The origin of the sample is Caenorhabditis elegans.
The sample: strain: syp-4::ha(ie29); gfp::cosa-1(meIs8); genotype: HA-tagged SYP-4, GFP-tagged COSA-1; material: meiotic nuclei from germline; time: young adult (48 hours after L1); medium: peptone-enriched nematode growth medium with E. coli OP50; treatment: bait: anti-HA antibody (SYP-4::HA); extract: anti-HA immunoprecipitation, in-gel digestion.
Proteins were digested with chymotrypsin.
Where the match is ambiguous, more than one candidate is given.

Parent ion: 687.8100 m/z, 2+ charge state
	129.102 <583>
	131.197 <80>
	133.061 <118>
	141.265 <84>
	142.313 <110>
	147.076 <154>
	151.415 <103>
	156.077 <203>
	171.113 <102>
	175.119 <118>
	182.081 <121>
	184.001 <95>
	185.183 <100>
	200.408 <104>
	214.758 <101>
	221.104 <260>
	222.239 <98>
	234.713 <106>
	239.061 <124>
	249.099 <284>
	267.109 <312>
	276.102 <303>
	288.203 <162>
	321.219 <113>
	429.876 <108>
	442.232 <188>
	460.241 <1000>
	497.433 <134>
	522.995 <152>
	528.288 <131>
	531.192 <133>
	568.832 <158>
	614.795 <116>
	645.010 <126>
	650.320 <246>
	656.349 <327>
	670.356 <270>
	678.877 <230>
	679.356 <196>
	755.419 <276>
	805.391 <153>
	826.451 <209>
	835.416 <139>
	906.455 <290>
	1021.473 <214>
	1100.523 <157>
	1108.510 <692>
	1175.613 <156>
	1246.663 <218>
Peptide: EHSDATESTEIR, probability 99%
Modified residues: none
Calculated mass: 1373.6059 Da
Precursor mass error: -0.3 ppm
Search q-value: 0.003
Annotation: 1108.510 y10, 267.109 b2, 906.455 y8, 249.099 b2-H2O, 1021.473 y9, 288.203 y2, 835.416 y7, 175.119 y1